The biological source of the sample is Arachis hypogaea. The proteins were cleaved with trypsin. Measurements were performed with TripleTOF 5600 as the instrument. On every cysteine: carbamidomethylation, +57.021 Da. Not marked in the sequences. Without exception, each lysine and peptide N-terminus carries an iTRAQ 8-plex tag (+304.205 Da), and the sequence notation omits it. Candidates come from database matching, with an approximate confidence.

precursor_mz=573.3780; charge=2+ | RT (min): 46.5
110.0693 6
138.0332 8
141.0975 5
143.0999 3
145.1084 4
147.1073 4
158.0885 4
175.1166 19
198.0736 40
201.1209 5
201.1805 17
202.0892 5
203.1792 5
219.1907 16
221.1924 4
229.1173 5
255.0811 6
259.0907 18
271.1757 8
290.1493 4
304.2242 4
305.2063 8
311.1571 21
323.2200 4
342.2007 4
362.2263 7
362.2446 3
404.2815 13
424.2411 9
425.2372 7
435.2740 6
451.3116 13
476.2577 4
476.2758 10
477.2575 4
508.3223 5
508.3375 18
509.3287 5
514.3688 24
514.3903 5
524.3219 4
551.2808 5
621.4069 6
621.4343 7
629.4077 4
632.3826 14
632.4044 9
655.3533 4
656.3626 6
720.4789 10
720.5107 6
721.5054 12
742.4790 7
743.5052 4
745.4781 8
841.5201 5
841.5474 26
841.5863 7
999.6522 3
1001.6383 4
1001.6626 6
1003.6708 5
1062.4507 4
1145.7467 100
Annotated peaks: 175.1166 = y1, 514.3688 = y4, 629.4077 = y5, 742.4790 = y6, 404.2815 = b1, 632.3826 = b3, 745.4781 = b4, 271.1757 = y2-NH3, 1145.7467 = p
Assignment: VLDIILR - 70%; alternatively VLDILLR - 25%
These differ only by I and L, which have the same mass.